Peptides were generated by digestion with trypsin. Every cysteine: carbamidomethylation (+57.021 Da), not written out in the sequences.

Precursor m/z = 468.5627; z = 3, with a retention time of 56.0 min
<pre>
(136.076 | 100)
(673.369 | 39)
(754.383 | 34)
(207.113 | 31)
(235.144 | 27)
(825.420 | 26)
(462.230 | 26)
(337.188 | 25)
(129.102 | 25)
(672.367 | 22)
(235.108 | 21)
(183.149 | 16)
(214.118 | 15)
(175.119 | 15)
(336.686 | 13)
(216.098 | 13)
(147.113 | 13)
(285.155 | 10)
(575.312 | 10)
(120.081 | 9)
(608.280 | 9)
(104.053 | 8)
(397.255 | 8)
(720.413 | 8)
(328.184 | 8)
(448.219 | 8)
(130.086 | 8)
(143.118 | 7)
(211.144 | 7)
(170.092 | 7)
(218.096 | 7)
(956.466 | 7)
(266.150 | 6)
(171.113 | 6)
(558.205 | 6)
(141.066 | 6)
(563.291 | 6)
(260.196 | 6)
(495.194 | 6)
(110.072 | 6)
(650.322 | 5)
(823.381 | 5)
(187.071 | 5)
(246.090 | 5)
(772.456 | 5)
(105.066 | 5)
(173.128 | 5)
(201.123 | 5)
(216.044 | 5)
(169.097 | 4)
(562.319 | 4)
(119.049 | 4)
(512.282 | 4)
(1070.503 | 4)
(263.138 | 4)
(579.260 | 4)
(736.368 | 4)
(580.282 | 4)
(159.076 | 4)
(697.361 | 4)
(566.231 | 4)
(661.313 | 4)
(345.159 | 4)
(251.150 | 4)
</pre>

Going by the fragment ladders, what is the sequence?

The precursor ion (m/z 468.5627, charge 3+) has a neutral mass of 1402.666 Da.

From a start of water plus a proton (19.018), the y ions read from the C-terminal end:
y1 147.113: +128.095 = K
y2 260.196: +113.083 = L/I
y3 397.255: +137.059 = H
y4 512.282: +115.027 = D
y6 697.361: +185.079 = a gap consistent with A + N, or G + Q
y7 754.383: +57.022 = G
y8 825.420: +71.037 = A
y9 956.466: +131.046 = M
y10 1070.503: +114.037 = N
From: last y ion; to: whole peptide (MH+); difference: 333.17 = a gap of unknown composition

b-ion ladder, read starting at the N-terminus, from a single proton (1.007):
b2 235.108: +234.101 = a gap consistent with A + Y, or F + S, or H + P
b4 448.219: +213.111 = a gap consistent with G + R, or N + V
b5 579.260: +131.041 = M

Between the cleavages of b 235.108 and y 1070.503, by the precursor mass: 99.07 = V

So far the sequence reads <gap 234.101>VNMAG<gap 185.079>DHLK, with masses in place of the unread parts. I and L are not distinguished.

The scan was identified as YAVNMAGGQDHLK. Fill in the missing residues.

- YA: calculated 234.100, observed 234.101
- GQ: calculated 185.080, observed 185.079
Peptide mass: 1402.666 Da (calculated).

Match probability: 0.99
Marked peaks: 104.053 is imm. M | 110.072 is imm. H | 129.102 is y1-H2O+ | 130.086 is y1-NH3+ | 136.076 is imm. Y | 143.118 is internal AV-CO | 147.113 is y1+ | 171.113 is internal AV | 207.113 is a2+ | 214.118 is internal VN | 218.096 is internal NM-CO | 235.108 is b2+ | 246.090 is internal NM | 251.150 is internal HL | 260.196 is y2+ | 285.155 is internal AVN | 345.159 is internal VNM | 397.255 is y3+ | 448.219 is b4+ | 512.282 is y4+ | 579.260 is b5+ | 697.361 is y6+ | 736.368 is y7-H2O+ | 754.383 is y7+ | 825.420 is y8+ | 956.466 is y9+ | 1070.503 is y10+